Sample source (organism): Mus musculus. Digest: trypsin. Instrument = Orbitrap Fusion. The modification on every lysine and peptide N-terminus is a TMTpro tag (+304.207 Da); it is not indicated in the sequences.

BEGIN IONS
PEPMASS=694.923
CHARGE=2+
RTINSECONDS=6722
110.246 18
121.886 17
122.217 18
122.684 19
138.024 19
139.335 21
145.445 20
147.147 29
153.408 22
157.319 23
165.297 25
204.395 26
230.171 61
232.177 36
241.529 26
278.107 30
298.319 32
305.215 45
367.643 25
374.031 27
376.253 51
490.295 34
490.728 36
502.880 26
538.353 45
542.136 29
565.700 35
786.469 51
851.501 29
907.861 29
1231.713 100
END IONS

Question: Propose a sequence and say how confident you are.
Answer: ANLTFSK (95%)

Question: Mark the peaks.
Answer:
- y2, 538.353
- y4, 786.469
- b1, 376.253
- b2, 490.295
- b5, 851.501
- tag ion, 305.215

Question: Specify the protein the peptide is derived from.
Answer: UAP56-interacting factor (Fyttd1, Q91Z49), residues 302 to 308.